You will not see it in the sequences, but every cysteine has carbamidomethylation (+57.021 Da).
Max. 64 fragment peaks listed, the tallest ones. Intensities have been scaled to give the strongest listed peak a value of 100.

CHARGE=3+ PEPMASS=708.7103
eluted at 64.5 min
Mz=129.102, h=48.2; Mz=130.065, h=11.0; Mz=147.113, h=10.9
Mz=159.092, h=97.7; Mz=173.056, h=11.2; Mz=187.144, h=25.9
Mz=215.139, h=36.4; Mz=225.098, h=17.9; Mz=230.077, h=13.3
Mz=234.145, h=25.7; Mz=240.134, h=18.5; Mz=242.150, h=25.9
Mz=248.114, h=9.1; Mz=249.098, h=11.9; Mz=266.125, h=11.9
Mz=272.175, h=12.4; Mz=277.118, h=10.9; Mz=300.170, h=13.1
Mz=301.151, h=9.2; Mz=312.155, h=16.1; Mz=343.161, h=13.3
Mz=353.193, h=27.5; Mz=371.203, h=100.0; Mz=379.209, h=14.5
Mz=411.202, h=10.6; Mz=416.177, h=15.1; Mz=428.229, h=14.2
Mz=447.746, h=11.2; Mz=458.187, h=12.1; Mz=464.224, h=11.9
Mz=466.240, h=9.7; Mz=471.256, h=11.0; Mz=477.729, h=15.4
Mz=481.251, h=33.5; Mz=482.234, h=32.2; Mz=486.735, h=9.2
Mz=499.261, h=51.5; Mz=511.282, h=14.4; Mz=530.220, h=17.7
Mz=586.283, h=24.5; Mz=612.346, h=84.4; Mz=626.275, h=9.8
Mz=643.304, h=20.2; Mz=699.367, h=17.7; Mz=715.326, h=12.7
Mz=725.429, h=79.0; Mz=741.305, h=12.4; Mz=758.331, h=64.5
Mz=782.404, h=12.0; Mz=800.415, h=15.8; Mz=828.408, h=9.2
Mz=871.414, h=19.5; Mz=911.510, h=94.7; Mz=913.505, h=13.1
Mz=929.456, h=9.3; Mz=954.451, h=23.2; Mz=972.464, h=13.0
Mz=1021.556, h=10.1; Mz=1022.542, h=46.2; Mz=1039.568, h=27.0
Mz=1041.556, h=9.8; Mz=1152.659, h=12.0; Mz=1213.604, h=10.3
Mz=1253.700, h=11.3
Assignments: 129.102 = y1-H2O, 147.113 = y1, 159.092 = imm W, 173.056 = b1, 187.144 = int IT-CO, 215.139 = int IT, 225.098 = int HS, 230.077 = int DN, 234.145 = y2, 242.150 = int LQ, 266.125 = int QH, 272.175 = int WL-CO, 300.170 = int WL, 301.151 = b2, 343.161 = int DNI, 353.193 = y3-H2O, 371.203 = y3, 379.209 = int IQH, 416.177 = b3, 428.229 = int LQW, 447.746 = y7-NH3^2+, 458.187 = int DNID, 466.240 = int IQHS, 471.256 = int KDNI, 477.729 = b8-H2O^2+, 481.251 = y4-H2O, 482.234 = y4-NH3, 486.735 = b8^2+, 499.261 = y4, 511.282 = y8-H2O^2+, 530.220 = b4, 612.346 = y5, 626.275 = b5-NH3, 643.304 = b5, 725.429 = y6, 741.305 = b6-NH3, 758.331 = b6, 871.414 = b7, 911.510 = y7, 954.451 = b8-H2O, 972.464 = b8, 1021.556 = y8-H2O, 1022.542 = y8-NH3, 1039.568 = y8, 1152.659 = y9, 1213.604 = b10, 1253.700 = y10
Best candidate: [+43.0058]-EKDNIDITLQWLIQHSK (firm)
Chemical formula: C94H150N26O30; Theoretical neutral mass: 2123.1011 Da; Measured neutral mass: 2123.109 Da

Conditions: The sample was taken from Homo sapiens. Sample details: clinical group: histologically normal; time: fetal; material: testis; extract: basic reversed-phase peptide fractionation; method: basic reversed-phase fractionation, LTQ Orbitrap Elite; fraction: 19. The enzyme used for digestion was trypsin. For these spectra the fragmentation method was HCD.